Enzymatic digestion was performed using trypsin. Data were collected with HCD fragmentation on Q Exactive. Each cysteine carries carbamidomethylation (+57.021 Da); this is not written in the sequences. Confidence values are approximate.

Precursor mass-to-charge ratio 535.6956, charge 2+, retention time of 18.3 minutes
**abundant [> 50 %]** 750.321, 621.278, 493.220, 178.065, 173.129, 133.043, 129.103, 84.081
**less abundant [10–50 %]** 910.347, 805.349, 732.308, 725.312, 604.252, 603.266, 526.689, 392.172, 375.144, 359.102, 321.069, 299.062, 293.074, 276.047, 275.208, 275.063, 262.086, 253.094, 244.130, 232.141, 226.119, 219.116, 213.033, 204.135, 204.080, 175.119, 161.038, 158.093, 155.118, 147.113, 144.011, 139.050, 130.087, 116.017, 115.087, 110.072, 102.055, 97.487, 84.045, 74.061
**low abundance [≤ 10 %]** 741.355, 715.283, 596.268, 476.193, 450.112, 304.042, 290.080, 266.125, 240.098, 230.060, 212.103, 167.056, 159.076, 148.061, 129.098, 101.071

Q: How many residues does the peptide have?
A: Residue count: 8.

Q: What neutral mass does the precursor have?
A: Multiplying (m/z − 1.00728) by 2 gives a neutral mass of 1069.377 Da.

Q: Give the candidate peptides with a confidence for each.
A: CCEQTCGR (99%)

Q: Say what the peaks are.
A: y1 175.119, y2 232.141, y3 392.172, y4 493.220, y5 621.278, y6 750.321, y7 910.347, b2 321.069, b3 450.112, y1-NH3 158.093, y3-NH3 375.144, y4-NH3 476.193, y5-H2O 603.266, y5-NH3 604.252, y6-H2O 732.308, a1 133.043, a2 293.074, precursor-H2O^2 526.689, imm T 74.061, imm E-H2O 84.045, imm Q 101.071, imm E 102.055

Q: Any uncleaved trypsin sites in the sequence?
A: Zero missed sites.

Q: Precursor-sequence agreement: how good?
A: Calculated m/z: 535.6942; error: +2.5 ppm.

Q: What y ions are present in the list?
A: y1, y2, y3, y4, y5, y6 and y7.

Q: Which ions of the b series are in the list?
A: b2 and b3.